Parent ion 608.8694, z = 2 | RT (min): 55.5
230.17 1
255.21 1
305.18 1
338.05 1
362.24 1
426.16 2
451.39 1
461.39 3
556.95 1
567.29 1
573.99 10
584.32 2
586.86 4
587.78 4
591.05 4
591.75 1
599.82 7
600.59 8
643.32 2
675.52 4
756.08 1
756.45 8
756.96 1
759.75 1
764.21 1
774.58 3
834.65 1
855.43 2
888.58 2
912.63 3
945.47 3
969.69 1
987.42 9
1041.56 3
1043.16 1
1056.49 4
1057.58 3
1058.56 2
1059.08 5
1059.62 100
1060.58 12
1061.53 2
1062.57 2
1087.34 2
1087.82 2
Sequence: [+304.2071]-GVLTVNGPR
Match confidence: high, 99%
Modifications: a TMTpro tag on the N-terminus
Chemical formula: C47[13C]7H94N14[15N]2O15
Precursor mass error: -1.4 ppm
Share of listed intensity explained: 14%
Bonds covered: 6 of 8
Source protein: Alpha-crystallin B chain (Cryab, P23927)
Residues: 141-149
Taxon: Mus musculus
Residues the ladder does not order: G1-V2, P8-R9
Fragment annotation:
mz,ion
643.32,y6
756.45,y7
461.39,b2
675.52,b4
774.58,b5
888.58,b6
945.47,b7
599.82,parent-H2O 2+

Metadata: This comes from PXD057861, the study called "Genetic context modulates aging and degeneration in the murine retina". The origin of the sample is Mus musculus. Experimental condition: material: retina; mixed conditions: nine mouse strains at 4, 12 and 18 months, both sexes, plus pooled carrier channel. The protease here was trypsin. Tandem mass spectra were obtained on Orbitrap Eclipse by means of CID fragmentation. Fragment tolerance: 0.5 m/z.